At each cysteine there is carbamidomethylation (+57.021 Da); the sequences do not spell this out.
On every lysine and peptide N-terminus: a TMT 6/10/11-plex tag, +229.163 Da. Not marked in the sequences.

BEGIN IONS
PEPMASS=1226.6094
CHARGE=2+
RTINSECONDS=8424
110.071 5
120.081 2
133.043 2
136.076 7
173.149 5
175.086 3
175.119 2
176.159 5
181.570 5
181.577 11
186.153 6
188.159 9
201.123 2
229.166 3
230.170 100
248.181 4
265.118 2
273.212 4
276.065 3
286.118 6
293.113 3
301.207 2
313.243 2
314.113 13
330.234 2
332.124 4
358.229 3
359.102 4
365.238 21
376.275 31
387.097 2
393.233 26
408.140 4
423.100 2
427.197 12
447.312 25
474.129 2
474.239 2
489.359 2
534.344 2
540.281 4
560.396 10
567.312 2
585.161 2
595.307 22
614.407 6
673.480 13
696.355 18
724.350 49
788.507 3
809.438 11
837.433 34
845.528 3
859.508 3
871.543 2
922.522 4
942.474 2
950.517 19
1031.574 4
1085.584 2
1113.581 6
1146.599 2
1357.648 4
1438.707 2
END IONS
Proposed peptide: YW[Oxidation]ELIYEDCM[Oxidation]DLIAK
Certainty: high
Alternative assignments: nothing close
Modified residues: oxidation on W2 and oxidation on M10; Error: -2.7 ppm; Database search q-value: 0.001; From protein: Citrate synthase, mitochondrial (Cs, Q9CZU6); Location: 194-208; Taxon: Mus musculus; Neutral mass: 2451.204 Da; Order not shown by the fragments: E7-D8, C9-M10
Annotation: y1 (376.28), y2 (447.31), y3 (560.40), y4 (673.48), y5 (788.51), b1 (393.23), b2 (595.31), b3 (724.35), b4 (837.43), b5 (950.52), b6 (1113.58), b8 (1357.65), y6-CH4SO (871.54), y7-CH4SO (1031.57), y8-CH4SO (1146.60), y10-CH4SO (1438.71), a1 (365.24), a2 (567.31), a3 (696.36), a4 (809.44), a5 (922.52), a6 (1085.58), int. YE-CO (265.12), int. DC (276.07), int. YE (293.11), int. W[Oxidation]E-H2O (314.11), int. W[Oxidation]E (332.12), int. YED (408.14), int. DCM[Oxidation] (423.10), imm. C(cam) (133.04), imm. Y (136.08), whole tag (230.17)

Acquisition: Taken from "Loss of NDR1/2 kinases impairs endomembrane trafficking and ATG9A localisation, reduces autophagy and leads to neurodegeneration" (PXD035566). Organism(s): Mus musculus. Enzymatic digestion was performed using trypsin. Fragment spectra were generated by HCD and measured on Orbitrap Eclipse.